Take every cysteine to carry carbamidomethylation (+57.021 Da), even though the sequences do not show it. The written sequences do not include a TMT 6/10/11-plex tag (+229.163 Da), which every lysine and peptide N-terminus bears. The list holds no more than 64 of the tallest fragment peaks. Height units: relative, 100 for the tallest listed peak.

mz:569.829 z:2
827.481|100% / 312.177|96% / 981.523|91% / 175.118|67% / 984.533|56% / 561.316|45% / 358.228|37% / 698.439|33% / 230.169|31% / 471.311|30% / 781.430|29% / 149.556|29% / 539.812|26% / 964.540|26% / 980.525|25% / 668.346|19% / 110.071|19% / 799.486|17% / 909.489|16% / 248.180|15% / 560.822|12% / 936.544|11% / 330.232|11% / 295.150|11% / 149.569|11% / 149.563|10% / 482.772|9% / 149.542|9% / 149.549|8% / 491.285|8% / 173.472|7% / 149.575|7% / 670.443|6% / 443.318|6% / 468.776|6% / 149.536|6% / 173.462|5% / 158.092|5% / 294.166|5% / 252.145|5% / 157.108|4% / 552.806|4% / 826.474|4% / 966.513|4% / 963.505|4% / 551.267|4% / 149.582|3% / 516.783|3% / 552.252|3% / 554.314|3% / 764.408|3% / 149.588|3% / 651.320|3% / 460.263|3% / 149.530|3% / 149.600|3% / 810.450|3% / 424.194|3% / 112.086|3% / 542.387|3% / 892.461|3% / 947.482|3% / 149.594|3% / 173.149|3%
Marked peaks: {"y1 +R": 175.118, "y2 +H": 312.177, "y5 +VQE": 668.346, "y6 +I": 781.430, "b1 +Q": 358.228, "b2 +I": 471.311, "b4 +VQ": 698.439, "b5 +E": 827.481, "b6 +H": 964.540, "b6++": 482.772, "y1-H2O": 157.108, "y1-NH3": 158.092, "y2-H2O": 294.166, "y2-NH3": 295.150, "y3-NH3": 424.194, "y4-H2O": 551.267, "y4-NH3": 552.252, "y5-NH3": 651.320, "y6-NH3": 764.408, "b5-NH3": 810.450, "a1": 330.232, "a2": 443.318, "a3": 542.387, "a4": 670.443, "a5": 799.486, "a6": 936.544, "p-H2O++": 560.822, "p-NH3++": 561.316, "imm. H": 110.071, "imm. R-NH3": 112.086, "intact tag": 230.169}
Potential peptides:
1. QIVQEHR (95%)
Monoisotopic mass: 1137.6457 Da; Share of listed intensity explained: 63%; Backbone bonds with an ion: 5 of 6; Protein: BHLH domain-containing protein (CTHT_0040640, G0SA14); Organism: Chaetomium thermophilum; Observed mass: 1137.643 Da

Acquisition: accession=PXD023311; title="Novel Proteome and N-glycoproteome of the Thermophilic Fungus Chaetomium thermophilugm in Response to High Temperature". Sample from Thermochaetoides thermophila. Sample conditions: strain: CGMCC 3.17990; material: mycelium; medium: CCM medium; time: 3 days growth; temperature: 30, 50 and 55 °C mixed in one TMT set; fraction: 16. The digest was prepared with trypsin. Which instrument and fragmentation? Q Exactive Plus and HCD.